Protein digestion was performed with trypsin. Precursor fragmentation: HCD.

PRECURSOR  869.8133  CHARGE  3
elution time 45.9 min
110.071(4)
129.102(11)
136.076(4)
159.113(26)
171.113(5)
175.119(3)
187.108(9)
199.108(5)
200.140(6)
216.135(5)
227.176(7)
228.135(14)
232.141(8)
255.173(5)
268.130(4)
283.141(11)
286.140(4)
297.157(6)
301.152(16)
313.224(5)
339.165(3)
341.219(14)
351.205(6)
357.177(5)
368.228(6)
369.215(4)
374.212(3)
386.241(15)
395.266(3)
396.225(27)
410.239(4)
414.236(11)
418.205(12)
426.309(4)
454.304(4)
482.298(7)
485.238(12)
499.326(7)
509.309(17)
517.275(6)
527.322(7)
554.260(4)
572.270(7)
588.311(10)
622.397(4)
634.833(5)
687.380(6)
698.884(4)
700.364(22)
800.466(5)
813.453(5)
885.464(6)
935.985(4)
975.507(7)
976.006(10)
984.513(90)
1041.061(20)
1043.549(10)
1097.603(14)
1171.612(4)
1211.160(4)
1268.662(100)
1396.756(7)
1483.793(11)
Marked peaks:
ion	m/z
a2	159.113
internal-GI	171.113
y1	175.119
b2	187.108
internal-PT	199.108
a3	216.135
internal-IL	227.176
internal-GGI	228.135
y2	232.141
internal-PTS-H2O	268.130
b4-H2O	283.141
internal-PTS	286.140
b4	301.152
internal-GGIL	341.219
internal-PTSA	357.177
a5	386.241
b5-H2O	396.225
b5	414.236
y4	418.205
internal-PTSAQ	485.238
a6	499.326
b6-H2O	509.309
y5	517.275
b6	527.322
internal-PTSAQS	572.270
y6	588.311
b7-H2O	622.397
y13^2	634.833
y7	687.380
y14^2	698.884
y8	800.466
y18^2	885.464
y19^2	935.985
y20-H2O^2	975.507
y20-NH3^2	976.006
y20^2	984.513
y21^2	1041.061
y11	1043.549
y22^2	1097.603
y12	1171.612
y25^2	1211.160
y13	1268.662
y14	1396.756
y15	1483.793
Top hit: SVGGILLPTSAQSKPQGGEIVAVGEGR (0.90)
Formula: C112H191N33O38